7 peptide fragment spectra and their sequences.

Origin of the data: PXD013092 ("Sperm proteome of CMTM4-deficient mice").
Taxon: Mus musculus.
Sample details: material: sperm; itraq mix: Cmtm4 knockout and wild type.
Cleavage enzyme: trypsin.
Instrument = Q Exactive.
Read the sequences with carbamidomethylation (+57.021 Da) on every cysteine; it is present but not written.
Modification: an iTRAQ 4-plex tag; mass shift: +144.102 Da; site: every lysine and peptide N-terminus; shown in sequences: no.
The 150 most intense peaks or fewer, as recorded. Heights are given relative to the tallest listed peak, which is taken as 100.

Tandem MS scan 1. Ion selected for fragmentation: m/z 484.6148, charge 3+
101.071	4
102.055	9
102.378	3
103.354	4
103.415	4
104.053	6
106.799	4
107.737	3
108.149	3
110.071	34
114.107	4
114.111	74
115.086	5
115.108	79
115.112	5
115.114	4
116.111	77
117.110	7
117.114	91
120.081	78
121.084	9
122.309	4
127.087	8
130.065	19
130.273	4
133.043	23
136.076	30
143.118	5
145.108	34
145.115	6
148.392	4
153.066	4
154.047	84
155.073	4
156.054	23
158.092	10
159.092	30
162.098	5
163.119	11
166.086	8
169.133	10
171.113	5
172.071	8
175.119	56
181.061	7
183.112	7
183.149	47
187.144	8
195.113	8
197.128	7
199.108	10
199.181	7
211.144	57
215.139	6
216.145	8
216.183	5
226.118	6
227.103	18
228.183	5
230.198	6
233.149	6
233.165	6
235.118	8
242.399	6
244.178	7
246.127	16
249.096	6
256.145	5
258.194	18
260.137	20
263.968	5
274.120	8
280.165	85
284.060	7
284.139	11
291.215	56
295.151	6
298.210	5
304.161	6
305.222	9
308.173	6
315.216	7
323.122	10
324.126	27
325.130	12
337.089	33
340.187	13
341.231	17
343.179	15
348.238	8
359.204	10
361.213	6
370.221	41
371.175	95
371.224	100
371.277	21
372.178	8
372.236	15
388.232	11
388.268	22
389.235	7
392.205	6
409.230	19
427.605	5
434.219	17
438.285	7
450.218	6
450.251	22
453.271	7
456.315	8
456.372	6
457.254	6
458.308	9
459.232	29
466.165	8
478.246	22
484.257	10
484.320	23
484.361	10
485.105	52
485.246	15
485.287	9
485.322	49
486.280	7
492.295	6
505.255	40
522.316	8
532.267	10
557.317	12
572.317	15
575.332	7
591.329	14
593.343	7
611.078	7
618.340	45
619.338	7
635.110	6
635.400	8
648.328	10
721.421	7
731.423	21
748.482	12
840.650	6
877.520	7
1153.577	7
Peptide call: VPPPWLIAMQR
Chance of being right: 90%
Next best: none in contention
Chemical formula: C66[13C]3H110N17[15N]O14S
Taxon: Mus musculus
Marked peaks: 101.071 imm Q, 104.053 imm M, 114.107 reporter ion, 114.111 reporter ion, 115.108 reporter ion, 115.112 reporter ion, 115.114 reporter ion, 116.111 reporter ion, 117.110 reporter ion, 117.114 reporter ion, 145.108 whole tag, 158.092 y1-NH3, 159.092 imm W, 175.119 y1, 216.183 a1, 244.178 b1, 341.231 b2, 434.219 y3, 438.285 b3, 505.255 y4, 618.340 y5, 619.338 y5 isotope, 721.421 b5, 731.423 y6

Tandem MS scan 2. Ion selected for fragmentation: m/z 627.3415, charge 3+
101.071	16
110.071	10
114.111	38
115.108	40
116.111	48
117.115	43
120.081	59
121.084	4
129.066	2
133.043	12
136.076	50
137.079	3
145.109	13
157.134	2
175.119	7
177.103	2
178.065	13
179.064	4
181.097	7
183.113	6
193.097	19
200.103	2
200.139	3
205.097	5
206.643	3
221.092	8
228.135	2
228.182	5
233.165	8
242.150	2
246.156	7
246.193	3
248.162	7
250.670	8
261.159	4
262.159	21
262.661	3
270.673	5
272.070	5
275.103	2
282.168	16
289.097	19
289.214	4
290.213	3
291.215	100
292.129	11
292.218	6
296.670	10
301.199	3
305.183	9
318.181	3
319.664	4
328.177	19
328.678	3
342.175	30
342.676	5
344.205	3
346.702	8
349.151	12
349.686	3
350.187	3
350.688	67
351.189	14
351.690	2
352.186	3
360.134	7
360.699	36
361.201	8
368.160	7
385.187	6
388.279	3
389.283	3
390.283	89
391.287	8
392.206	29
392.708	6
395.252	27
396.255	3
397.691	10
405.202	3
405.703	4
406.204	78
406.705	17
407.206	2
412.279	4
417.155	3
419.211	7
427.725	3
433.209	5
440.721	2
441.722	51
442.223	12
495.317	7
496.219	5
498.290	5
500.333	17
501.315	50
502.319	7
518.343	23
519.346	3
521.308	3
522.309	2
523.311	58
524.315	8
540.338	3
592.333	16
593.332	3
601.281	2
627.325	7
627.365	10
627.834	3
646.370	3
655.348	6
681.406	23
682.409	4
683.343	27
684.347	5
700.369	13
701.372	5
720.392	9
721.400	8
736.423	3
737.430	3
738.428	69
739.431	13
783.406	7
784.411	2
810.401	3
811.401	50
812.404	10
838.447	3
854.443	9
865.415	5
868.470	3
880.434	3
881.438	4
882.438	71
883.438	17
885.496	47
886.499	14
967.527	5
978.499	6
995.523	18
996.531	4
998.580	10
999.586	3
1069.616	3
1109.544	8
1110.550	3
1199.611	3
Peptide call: HLQCQALFGYQVK
Chance of being right: 99%
Next best: none in contention
Chemical formula: C80[13C]6H134N22[15N]2O21S
Marked peaks: 101.071 imm Q, 110.071 imm H, 114.111 reporter ion, 115.108 reporter ion, 116.111 reporter ion, 117.115 reporter ion, 120.081 imm F, 121.084 imm F isotope, 133.043 imm C(cam), 136.076 imm Y, 137.079 imm Y isotope, 145.109 whole tag, 177.103 internal FG-CO, 193.097 internal GY-CO, 200.103 internal QA, 200.139 internal QV-CO, 205.097 internal FG, 221.092 internal GY, 228.135 internal QV, 233.165 internal LF-CO, 242.150 internal LQ, 261.159 internal LF, 262.159 b3 2+, 262.661 b3 2+ isotope, 282.168 b1, 289.097 internal QC, 291.215 y1, 292.129 internal YQ, 292.218 y1 isotope, 318.181 internal LFG, 342.175 b4 2+, 342.676 b4 2+ isotope, 349.151 internal GYQ, 360.134 internal CQA, 368.160 internal FGY, 390.283 y2, 391.287 y2 isotope, 395.252 b2, 396.255 b2 isotope, 397.691 b5-NH3 2+, 406.204 b5 2+, 406.705 b5 2+ isotope, 407.206 b5 2+ 2nd isotope, 417.155 internal QCQ, 433.209 b6-NH3 2+, 441.722 b6 2+, 442.223 b6 2+ isotope, 495.317 a3, 496.219 internal FGYQ, 500.333 y3-H2O, 501.315 y3-NH3, 502.319 y3-NH3 isotope, 518.343 y3, 519.346 y3 isotope, 523.311 b3, 524.315 b3 isotope, 655.348 a4, 681.406 y4, 682.409 y4 isotope, 683.343 b4, 684.347 b4 isotope, 738.428 y5, 739.431 y5 isotope, 783.406 a5, 784.411 a5 isotope, 811.401 b5, 812.404 b5 isotope, 854.443 a6, 865.415 b6-NH3, 868.470 y6-NH3, 882.438 b6, 883.438 b6 isotope, 885.496 y6, 886.499 y6 isotope, 967.527 a7, 978.499 b7-NH3, 995.523 b7, 996.531 b7 isotope, 998.580 y7, 999.586 y7 isotope, 1069.616 y8, 1199.611 b9

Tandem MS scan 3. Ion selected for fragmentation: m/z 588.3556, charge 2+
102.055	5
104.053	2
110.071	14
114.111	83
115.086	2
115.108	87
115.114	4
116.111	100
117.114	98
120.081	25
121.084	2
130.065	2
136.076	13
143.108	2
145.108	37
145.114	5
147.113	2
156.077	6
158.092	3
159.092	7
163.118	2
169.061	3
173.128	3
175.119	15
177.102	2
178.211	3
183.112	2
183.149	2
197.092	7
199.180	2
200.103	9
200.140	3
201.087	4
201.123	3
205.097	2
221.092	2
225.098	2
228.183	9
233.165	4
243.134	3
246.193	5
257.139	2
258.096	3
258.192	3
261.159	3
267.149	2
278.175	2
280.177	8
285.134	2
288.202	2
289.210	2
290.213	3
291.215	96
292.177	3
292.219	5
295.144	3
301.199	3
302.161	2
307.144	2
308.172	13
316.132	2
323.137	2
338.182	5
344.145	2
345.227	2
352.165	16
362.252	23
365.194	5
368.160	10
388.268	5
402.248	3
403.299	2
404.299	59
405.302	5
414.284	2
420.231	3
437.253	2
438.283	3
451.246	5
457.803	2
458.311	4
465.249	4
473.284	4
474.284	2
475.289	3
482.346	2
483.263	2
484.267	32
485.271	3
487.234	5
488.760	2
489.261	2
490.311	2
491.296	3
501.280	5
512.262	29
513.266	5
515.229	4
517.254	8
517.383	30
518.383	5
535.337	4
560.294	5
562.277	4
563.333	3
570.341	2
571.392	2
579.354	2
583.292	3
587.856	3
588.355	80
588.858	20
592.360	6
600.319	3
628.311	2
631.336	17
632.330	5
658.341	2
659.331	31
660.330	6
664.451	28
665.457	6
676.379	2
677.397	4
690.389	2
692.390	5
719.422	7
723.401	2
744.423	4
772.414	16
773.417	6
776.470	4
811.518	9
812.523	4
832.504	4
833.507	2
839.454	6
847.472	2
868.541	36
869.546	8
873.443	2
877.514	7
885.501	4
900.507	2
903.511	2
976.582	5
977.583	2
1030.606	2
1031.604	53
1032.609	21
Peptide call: YGFFLLK
Chance of being right: 99%
Next best: none in contention
Chemical formula: C55[13C]6H90N10[15N]2O11
Taxon: Mus musculus
Marked peaks: 114.111 reporter ion, 115.108 reporter ion, 115.114 reporter ion, 116.111 reporter ion, 117.114 reporter ion, 120.081 imm F, 121.084 imm F isotope, 136.076 imm Y, 145.108 whole tag, 177.102 internal GF-CO, 205.097 internal GF, 233.165 internal FL-CO, 261.159 internal FL, 267.149 internal FF-CO, 280.177 a1, 291.215 y1, 292.219 y1 isotope, 295.144 internal FF, 308.172 b1, 352.165 internal GFF, 365.194 b2, 404.299 y2, 405.302 y2 isotope, 465.249 internal GFFL, 484.267 a3, 485.271 a3 isotope, 512.262 b3, 513.266 b3 isotope, 517.383 y3, 518.383 y3 isotope, 579.354 parent-H2O 2+, 588.355 parent 2+, 588.858 parent 2+ isotope, 631.336 a4, 659.331 b4, 660.330 b4 isotope, 664.451 y4, 665.457 y4 isotope, 744.423 a5, 772.414 b5, 773.417 b5 isotope, 811.518 y5, 812.523 y5 isotope, 868.541 y6, 869.546 y6 isotope, 885.501 b6

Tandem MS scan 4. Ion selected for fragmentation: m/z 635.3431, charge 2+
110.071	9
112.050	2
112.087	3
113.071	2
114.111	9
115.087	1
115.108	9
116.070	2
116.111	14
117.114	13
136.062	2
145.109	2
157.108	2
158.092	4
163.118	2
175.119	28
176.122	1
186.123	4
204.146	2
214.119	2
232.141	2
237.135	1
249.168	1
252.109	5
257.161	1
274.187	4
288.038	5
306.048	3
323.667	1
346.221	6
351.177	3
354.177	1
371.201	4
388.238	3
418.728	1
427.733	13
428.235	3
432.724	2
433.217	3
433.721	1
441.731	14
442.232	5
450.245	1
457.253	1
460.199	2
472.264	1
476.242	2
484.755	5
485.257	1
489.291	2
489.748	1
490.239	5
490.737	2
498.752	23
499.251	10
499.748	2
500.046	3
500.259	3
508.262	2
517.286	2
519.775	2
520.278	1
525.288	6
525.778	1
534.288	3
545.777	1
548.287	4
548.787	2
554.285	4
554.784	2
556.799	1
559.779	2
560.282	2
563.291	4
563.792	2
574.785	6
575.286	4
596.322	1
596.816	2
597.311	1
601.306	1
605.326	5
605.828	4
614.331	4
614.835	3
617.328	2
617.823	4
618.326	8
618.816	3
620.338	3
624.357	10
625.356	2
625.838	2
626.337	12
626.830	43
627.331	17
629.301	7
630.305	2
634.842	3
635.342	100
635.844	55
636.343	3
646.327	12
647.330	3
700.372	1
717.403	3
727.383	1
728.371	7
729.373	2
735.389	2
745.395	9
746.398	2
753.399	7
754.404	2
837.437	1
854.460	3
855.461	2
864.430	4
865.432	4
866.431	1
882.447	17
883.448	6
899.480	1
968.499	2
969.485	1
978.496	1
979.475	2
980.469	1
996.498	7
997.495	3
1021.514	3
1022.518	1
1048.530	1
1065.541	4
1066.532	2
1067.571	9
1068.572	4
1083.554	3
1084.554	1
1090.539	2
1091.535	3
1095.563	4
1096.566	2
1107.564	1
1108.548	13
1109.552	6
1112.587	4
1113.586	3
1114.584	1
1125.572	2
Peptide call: SREEVHNVR
Chance of being right: 99%
Next best: none in contention
Chemical formula: C49[13C]3H88N19[15N]O17
Taxon: Mus musculus
Marked peaks: 110.071 imm H, 112.087 imm R-NH3, 114.111 reporter ion, 115.108 reporter ion, 116.111 reporter ion, 117.114 reporter ion, 145.109 whole tag, 157.108 y1-H2O, 158.092 y1-NH3, 175.119 y1, 176.122 y1 isotope, 186.123 internal NV-CO, 204.146 a1, 214.119 internal NV, 232.141 b1, 237.135 internal VH, 252.109 internal HN, 257.161 y2-NH3, 274.187 y2, 323.667 b4 2+, 351.177 internal VHN, 371.201 y3-NH3, 388.238 b2, 432.724 b6-H2O 2+, 433.217 b6-NH3 2+, 433.721 b6-NH3 2+ isotope, 441.731 b6 2+, 442.232 b6 2+ isotope, 450.245 internal VHNV, 489.291 a3, 489.748 b7-H2O 2+, 490.239 b7-NH3 2+, 490.737 b7-NH3 2+ isotope, 498.752 b7 2+, 499.251 b7 2+ isotope, 499.748 b7 2+ 2nd isotope, 508.262 y4-NH3, 517.286 b3, 519.775 y8 2+, 520.278 y8 2+ isotope, 525.288 y4, 548.287 b8 2+, 548.787 b8 2+ isotope, 624.357 y5, 625.356 y5 isotope, 626.337 parent-H2O 2+, 626.830 parent-NH3 2+, 627.331 parent-NH3 2+ isotope, 629.301 b4-NH3, 630.305 b4-NH3 isotope, 635.342 parent 2+, 635.844 parent 2+ isotope, 636.343 parent 2+ 2nd isotope, 646.327 b4, 647.330 b4 isotope, 717.403 a5, 727.383 b5-H2O, 728.371 b5-NH3, 729.373 b5-NH3 isotope, 735.389 y6-H2O, 745.395 b5, 746.398 b5 isotope, 753.399 y6, 754.404 y6 isotope, 854.460 a6, 855.461 a6 isotope, 882.447 b6, 883.448 b6 isotope, 968.499 a7, 979.475 b7-NH3, 996.498 b7, 997.495 b7 isotope, 1021.514 y8-NH3, 1022.518 y8-NH3 isotope, 1067.571 a8, 1068.572 a8 isotope, 1095.563 b8, 1096.566 b8 isotope

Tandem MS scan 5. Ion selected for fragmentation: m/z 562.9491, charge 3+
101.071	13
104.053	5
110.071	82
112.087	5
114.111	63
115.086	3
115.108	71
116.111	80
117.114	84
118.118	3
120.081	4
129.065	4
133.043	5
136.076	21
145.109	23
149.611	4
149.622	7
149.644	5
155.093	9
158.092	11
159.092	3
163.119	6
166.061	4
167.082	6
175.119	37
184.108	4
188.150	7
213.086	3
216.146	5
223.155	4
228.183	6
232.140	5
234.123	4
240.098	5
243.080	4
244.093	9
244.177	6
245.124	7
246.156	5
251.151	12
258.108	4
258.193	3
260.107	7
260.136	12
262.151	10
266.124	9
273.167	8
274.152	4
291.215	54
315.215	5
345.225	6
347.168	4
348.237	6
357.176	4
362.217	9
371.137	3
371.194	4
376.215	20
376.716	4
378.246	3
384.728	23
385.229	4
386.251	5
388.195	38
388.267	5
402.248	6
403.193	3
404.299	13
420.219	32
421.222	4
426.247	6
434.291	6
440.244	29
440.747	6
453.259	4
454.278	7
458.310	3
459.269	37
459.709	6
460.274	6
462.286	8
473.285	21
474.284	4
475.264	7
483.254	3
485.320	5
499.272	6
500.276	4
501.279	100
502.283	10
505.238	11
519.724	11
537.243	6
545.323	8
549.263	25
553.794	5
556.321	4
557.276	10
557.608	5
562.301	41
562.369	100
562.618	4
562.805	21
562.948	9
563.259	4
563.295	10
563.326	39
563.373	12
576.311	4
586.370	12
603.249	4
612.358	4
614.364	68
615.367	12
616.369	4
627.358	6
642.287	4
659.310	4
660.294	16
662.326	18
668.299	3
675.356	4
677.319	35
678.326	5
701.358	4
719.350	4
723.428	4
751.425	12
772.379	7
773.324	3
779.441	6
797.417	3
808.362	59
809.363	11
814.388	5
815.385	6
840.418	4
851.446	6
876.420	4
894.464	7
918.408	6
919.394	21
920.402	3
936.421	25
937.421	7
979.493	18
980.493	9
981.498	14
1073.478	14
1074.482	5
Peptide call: DQLIHQMQEGTSR
Chance of being right: 99%
Next best: none in contention
Chemical formula: C66[13C]3H115N22[15N]O24S
Taxon: Mus musculus
Marked peaks: 101.071 imm Q, 104.053 imm M, 110.071 imm H, 112.087 imm R-NH3, 114.111 reporter ion, 115.108 reporter ion, 116.111 reporter ion, 117.114 reporter ion, 118.118 reporter ion isotope, 145.109 whole tag, 158.092 y1-NH3, 175.119 y1, 223.155 internal IH-CO, 232.140 a1, 240.098 internal QE-H2O, 245.124 y2-NH3, 251.151 internal IH, 258.108 internal QE, 260.107 internal QM, 260.136 b1, 262.151 y2, 266.124 internal HQ, 376.215 b5 2+, 376.716 b5 2+ isotope, 388.195 b2, 403.193 y4-NH3, 420.219 y4, 421.222 y4 isotope, 440.244 b6 2+, 440.747 b6 2+ isotope, 459.709 y8-H2O 2+, 473.285 a3, 474.284 a3 isotope, 501.279 b3, 502.283 b3 isotope, 537.243 y9 2+, 549.263 y5, 557.276 parent-NH3 3+, 557.608 parent-NH3 3+ isotope, 562.948 parent 3+, 586.370 a4, 614.364 b4, 615.367 b4 isotope, 616.369 b4 2nd isotope, 659.310 y6-H2O, 660.294 y6-NH3, 677.319 y6, 678.326 y6 isotope, 723.428 a5, 751.425 b5, 808.362 y7, 809.363 y7 isotope, 918.408 y8-H2O, 919.394 y8-NH3, 920.402 y8-NH3 isotope, 936.421 y8, 937.421 y8 isotope, 1073.478 y9, 1074.482 y9 isotope

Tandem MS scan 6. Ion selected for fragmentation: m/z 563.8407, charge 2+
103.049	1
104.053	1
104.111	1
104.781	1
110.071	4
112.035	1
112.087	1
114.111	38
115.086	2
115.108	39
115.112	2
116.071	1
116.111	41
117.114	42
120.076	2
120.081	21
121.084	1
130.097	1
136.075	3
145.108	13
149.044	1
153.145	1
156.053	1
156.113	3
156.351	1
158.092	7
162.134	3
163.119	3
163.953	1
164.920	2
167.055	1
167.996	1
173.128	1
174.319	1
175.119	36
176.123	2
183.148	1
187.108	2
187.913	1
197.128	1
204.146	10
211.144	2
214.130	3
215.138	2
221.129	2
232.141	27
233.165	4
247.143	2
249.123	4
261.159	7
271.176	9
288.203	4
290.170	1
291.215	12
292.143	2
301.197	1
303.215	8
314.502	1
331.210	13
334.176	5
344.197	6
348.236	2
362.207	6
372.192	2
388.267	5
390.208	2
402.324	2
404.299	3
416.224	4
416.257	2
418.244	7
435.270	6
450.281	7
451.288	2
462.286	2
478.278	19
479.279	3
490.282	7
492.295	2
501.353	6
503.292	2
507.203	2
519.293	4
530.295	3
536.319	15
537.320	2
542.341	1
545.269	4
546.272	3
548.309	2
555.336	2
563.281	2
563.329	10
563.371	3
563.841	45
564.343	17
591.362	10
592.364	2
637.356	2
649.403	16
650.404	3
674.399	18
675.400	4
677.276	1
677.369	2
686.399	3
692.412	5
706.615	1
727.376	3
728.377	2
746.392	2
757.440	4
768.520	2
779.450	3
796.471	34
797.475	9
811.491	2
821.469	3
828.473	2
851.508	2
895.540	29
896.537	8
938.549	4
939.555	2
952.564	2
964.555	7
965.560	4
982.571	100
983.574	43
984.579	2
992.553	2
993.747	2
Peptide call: SVFLTFLR
Chance of being right: 99%
Next best: none in contention
Chemical formula: C52[13C]3H87N12[15N]O12
Taxon: Mus musculus
Marked peaks: 112.087 imm R-NH3, 114.111 reporter ion, 115.108 reporter ion, 115.112 reporter ion, 116.111 reporter ion, 117.114 reporter ion, 120.081 imm F, 121.084 imm F isotope, 145.108 whole tag, 158.092 y1-NH3, 175.119 y1, 176.123 y1 isotope, 197.128 internal LT-H2O, 204.146 a1, 215.138 internal LT, 221.129 internal TF-CO, 232.141 b1, 233.165 internal FL-CO, 247.143 internal VF, 249.123 internal TF, 261.159 internal FL, 271.176 y2-NH3, 288.203 y2, 303.215 a2, 331.210 b2, 344.197 internal FLT-H2O, 362.207 internal FLT, 418.244 y3-NH3, 435.270 y3, 450.281 a3, 451.288 a3 isotope, 478.278 b3, 479.279 b3 isotope, 519.293 y4-NH3, 536.319 y4, 537.320 y4 isotope, 563.371 a4, 563.841 parent 2+, 564.343 parent 2+ isotope, 591.362 b4, 592.364 b4 isotope, 649.403 y5, 650.404 y5 isotope, 674.399 b5-H2O, 675.400 b5-H2O isotope, 692.412 b5, 779.450 y6-NH3, 796.471 y6, 797.475 y6 isotope, 821.469 b6-H2O, 895.540 y7, 896.537 y7 isotope, 952.564 b7

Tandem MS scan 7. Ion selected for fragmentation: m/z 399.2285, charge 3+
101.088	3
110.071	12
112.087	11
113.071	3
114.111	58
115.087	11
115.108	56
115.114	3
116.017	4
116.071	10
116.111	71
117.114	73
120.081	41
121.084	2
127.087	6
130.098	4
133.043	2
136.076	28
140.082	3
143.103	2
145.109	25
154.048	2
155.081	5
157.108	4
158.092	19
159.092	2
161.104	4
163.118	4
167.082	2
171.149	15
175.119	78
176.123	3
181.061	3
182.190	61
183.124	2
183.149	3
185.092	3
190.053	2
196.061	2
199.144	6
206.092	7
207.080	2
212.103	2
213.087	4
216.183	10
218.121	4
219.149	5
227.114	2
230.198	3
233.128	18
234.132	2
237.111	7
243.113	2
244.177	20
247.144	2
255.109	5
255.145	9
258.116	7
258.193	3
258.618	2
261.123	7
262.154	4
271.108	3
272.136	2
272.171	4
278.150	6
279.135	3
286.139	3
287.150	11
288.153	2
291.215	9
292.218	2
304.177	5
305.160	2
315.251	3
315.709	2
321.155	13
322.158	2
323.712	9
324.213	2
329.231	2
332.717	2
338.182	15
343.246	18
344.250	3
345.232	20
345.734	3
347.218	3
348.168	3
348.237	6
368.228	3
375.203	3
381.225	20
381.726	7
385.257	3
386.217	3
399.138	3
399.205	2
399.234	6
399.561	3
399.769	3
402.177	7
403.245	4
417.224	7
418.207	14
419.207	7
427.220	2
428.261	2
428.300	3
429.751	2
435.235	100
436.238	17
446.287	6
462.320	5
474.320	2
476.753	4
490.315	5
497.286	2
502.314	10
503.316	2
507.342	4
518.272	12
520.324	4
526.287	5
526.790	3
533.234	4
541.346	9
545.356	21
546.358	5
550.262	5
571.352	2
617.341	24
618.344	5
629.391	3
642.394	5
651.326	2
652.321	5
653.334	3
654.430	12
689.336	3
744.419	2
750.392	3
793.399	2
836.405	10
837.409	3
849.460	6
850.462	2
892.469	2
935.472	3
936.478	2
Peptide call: VVFRDPYR
Chance of being right: 99%
Next best: none in contention
Chemical formula: C53[13C]3H86N15[15N]O13
Marked peaks: 112.087 imm R-NH3, 114.111 reporter ion, 115.108 reporter ion, 115.114 reporter ion, 116.111 reporter ion, 117.114 reporter ion, 120.081 imm F, 121.084 imm F isotope, 136.076 imm Y, 145.109 whole tag, 157.108 y1-H2O, 158.092 y1-NH3, 175.119 y1, 176.123 y1 isotope, 185.092 internal DP-CO, 213.087 internal DP, 216.183 a1, 218.121 y3 2+, 219.149 internal VF-CO, 233.128 internal PY-CO, 234.132 internal PY-CO isotope, 244.177 b1, 247.144 internal VF, 261.123 internal PY, 272.136 internal RD, 304.177 internal FR, 315.251 a2, 321.155 y2-NH3, 322.158 y2-NH3 isotope, 323.712 b4 2+, 324.213 b4 2+ isotope, 338.182 y2, 343.246 b2, 344.250 b2 isotope, 381.225 b5 2+, 381.726 b5 2+ isotope, 403.245 internal VFR, 417.224 y3-H2O, 418.207 y3-NH3, 419.207 internal FRD, 427.220 y6 2+, 429.751 b6 2+, 435.235 y3, 436.238 y3 isotope, 462.320 a3, 476.753 y7 2+, 490.315 b3, 518.272 internal VFRD, 533.234 y4-NH3, 550.262 y4, 629.391 b4-NH3, 689.336 y5-NH3, 744.419 b5-NH3, 836.405 y6-NH3, 837.409 y6-NH3 isotope, 935.472 y7-NH3, 936.478 y7-NH3 isotope